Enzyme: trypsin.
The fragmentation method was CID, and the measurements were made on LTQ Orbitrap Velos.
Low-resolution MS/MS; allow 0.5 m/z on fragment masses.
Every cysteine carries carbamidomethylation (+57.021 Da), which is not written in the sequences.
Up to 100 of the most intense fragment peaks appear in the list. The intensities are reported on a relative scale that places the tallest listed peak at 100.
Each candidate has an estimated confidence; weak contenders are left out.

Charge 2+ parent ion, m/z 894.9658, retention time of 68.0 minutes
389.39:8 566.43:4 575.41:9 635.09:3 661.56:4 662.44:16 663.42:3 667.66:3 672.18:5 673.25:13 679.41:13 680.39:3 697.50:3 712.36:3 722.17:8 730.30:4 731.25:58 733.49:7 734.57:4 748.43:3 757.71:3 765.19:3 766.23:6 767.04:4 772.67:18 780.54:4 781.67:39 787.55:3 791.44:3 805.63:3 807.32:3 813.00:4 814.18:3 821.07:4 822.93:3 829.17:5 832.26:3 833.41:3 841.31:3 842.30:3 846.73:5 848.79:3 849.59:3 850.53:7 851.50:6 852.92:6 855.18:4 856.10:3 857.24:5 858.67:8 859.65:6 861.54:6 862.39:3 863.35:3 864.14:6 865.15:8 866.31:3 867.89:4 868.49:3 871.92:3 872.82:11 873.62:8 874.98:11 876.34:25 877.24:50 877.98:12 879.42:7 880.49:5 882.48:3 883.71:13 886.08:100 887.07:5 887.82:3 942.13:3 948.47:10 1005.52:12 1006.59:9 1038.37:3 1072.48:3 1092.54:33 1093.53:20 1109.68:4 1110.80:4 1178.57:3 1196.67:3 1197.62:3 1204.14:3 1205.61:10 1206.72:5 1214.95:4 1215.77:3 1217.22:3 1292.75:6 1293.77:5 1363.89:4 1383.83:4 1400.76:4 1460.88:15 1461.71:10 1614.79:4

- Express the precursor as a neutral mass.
  The neutral mass is 1787.917 Da, from (m/z − 1.00728) × 2.

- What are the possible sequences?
  INTPASLSGSQASWTLR (prob. 99%)

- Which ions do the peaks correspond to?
  - y3, 389.39
- y4, 575.41
- y5, 662.44
- y6, 733.49
- y7, 861.54
- y8, 948.47
- y9, 1005.52
- y10, 1092.54
- y11, 1205.61
- y12, 1292.75
- y14, 1460.88
- y14²⁺, 731.25
- y15²⁺, 781.67
- b7, 697.50
- b14, 1400.76
- b16, 1614.79
- y15-H2O²⁺, 772.67
- b7-H2O, 679.41
- b13-H2O, 1196.67
- b13-NH3, 1197.62
- prec-H2O²⁺, 886.08
- y5 13C, 663.42
- y7 13C, 862.39
- y9 13C, 1006.59
- y10 13C, 1093.53
- y11 13C, 1206.72
- y12 13C, 1293.77
- y14 13C, 1461.71

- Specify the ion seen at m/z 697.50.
  The signal at m/z 697.50 corresponds to b7, namely the first 7 residues (INTPASL), charge 1+.

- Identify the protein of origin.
  Flagellar filament 41 kDa core protein (fla, P11089), residues 158 to 174.